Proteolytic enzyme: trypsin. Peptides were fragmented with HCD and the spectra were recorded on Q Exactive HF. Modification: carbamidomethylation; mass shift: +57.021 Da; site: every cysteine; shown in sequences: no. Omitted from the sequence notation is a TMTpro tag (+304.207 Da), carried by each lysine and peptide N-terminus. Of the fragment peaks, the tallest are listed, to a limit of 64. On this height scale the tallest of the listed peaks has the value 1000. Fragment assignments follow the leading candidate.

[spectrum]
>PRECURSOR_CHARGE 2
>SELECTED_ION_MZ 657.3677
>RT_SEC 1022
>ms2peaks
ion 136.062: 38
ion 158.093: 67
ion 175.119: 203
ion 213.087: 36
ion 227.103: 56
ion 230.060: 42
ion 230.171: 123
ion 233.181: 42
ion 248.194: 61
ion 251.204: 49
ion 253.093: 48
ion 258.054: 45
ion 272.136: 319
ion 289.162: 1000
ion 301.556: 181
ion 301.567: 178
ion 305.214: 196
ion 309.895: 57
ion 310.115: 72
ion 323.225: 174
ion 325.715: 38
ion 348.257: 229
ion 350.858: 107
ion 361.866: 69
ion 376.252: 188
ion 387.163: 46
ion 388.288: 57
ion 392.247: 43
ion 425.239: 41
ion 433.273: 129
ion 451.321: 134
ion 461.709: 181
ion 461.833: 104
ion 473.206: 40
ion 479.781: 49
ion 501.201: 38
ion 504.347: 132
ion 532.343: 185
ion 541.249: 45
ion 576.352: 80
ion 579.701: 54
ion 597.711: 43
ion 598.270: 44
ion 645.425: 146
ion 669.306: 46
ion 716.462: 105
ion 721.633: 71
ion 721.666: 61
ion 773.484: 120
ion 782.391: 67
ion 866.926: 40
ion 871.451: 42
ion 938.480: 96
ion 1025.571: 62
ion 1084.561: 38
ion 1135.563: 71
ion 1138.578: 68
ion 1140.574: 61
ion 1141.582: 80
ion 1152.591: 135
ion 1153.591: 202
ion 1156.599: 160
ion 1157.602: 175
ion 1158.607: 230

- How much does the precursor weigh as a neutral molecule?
  With 1.00728 as the proton mass, (m/z − 1.00728) × 2 = 1312.721 Da.

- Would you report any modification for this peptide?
  Modifications to report: none.

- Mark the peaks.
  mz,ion
175.119,y1
289.162,y2
541.249,y4
598.270,y5
669.306,y6
782.391,y7
938.480,y9
376.252,b1
433.273,b2
532.343,b3
645.425,b4
716.462,b5
773.484,b6
1025.571,b8
158.093,y1-NH3
272.136,y2-NH3
387.163,y3-NH3
348.257,a1
504.347,a3
253.093,int. HD
310.115,int. GHD
305.214,cleaved tag

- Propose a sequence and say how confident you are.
  AGVLAGHDNR (secure)

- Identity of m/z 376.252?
  m/z 376.252 is identified as b1, representing the first residue (A), charge 1+.

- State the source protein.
  Guanine nucleotide-binding protein G(I)/G(S)/G(T) subunit beta-2 (Gnb2, P62880), residues 305 to 314; the same sequence is also encoded elsewhere (other genes: 1).